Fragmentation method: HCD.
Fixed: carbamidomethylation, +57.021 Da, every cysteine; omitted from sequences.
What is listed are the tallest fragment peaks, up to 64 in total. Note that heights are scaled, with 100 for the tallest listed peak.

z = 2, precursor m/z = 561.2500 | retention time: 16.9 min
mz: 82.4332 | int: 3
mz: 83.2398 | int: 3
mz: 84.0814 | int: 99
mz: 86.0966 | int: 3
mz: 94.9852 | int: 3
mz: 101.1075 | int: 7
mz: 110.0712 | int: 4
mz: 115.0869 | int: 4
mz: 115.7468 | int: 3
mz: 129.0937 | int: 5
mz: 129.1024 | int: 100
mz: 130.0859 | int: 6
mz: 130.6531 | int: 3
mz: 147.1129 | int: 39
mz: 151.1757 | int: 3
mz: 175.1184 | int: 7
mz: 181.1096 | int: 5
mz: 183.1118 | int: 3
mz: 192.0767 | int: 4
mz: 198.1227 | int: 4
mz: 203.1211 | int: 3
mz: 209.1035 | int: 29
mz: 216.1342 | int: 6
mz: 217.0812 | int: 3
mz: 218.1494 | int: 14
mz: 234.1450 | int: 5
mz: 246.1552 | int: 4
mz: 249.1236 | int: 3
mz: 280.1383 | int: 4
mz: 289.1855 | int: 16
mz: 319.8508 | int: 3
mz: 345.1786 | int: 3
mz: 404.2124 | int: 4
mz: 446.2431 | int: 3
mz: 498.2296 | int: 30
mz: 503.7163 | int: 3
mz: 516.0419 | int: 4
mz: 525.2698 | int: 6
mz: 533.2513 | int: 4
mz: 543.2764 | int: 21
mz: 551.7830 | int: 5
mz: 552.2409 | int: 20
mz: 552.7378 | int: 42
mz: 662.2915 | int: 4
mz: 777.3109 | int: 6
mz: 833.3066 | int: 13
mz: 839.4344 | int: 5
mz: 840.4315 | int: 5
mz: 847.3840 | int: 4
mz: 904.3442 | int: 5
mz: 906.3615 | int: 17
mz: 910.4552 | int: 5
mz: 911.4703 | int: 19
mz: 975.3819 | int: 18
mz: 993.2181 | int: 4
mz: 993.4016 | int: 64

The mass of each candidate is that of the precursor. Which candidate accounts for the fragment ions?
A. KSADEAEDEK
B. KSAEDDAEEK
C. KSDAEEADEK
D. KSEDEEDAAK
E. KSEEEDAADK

D
b and y ions that find a matching peak: 5 for A, 5 for B, 5 for C, 14 for D and 8 for E.

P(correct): 0.99
Peak annotations:
84.0814  imm(K-NH3)
101.1075  a1
129.1024  y1-H2O
130.0859  y1-NH3
147.1129  y1
198.1227  b2-H2O
216.1342  b2
217.0812  int(SE)
218.1494  y2
289.1855  y3
345.1786  b3
404.2124  y4
533.2513  y5
552.2409  precursor-H2O++
552.7378  precursor-NH3++
662.2915  y6
777.3109  y7
833.3066  b7
904.3442  b8
906.3615  y8
975.3819  b9
993.4016  y9